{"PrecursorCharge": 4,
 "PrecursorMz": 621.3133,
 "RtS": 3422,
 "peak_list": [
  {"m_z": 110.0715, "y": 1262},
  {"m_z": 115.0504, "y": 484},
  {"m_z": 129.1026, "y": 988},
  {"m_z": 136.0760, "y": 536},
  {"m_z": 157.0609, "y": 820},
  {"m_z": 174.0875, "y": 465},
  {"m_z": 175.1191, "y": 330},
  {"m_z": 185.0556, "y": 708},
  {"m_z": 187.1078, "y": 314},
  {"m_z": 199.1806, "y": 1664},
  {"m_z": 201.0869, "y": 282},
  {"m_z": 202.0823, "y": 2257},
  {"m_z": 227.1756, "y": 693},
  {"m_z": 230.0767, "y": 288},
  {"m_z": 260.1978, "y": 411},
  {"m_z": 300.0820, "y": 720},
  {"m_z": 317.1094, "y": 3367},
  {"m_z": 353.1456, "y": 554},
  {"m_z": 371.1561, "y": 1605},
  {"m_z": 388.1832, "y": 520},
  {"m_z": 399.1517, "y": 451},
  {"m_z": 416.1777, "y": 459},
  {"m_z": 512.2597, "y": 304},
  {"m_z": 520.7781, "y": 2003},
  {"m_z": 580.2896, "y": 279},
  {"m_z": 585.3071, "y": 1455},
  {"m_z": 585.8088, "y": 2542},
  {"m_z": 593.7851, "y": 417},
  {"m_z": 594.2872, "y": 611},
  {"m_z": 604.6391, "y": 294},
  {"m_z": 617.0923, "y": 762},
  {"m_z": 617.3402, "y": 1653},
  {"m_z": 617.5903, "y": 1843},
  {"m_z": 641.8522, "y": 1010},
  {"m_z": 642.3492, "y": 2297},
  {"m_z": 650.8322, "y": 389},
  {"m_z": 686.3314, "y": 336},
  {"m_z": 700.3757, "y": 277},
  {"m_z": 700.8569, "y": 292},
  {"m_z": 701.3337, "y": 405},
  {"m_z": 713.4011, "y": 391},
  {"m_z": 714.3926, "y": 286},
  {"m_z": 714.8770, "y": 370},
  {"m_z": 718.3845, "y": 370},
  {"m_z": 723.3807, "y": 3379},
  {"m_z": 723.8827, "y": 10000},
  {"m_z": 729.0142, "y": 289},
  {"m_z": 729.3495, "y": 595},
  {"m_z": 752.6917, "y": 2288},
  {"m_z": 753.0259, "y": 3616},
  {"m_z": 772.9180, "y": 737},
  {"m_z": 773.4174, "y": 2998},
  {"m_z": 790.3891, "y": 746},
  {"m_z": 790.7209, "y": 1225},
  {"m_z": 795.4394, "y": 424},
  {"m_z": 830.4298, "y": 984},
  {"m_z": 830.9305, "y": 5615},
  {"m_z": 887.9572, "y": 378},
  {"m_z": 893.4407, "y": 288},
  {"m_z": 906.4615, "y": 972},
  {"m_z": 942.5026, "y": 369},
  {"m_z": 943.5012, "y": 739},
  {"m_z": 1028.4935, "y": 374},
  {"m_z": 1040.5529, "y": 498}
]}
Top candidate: ILAEDEPEKYQSHFSEYIKR (0.90)
Mods: none; Chemical formula: C112H168N28O36; Calculated mass: 2481.2176 Da; Precursor mass error: +2.6 ppm; Cleavages seen: 9 of 19; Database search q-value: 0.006; Residues whose order the peaks leave open: D5-E6, P7-K9, Y10-H13, S15-K19
Annotation:
- 753.0259: y18+++ M+1
- 752.6917: y18+++
- 199.1806: a2
- 110.0715: imm. H
- 790.7209: y19+++ M+1
- 906.4615: y14++
- 790.3891: y19+++
- 227.1756: b2
- 729.3495: y11++
- 136.0760: imm. Y
- 795.4394: y6
- 1028.4935: y16++
- 942.5026: y7
- 175.1191: y1
- 604.6391: y14+++
- 729.0142: y17+++

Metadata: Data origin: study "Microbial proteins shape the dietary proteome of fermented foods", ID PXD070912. The sample: material: tempeh; extract: SDS lysate, S-Trap tryptic peptides. Cleaved with trypsin. Instrument used: Orbitrap Exploris 480. Fragmentation used: HCD.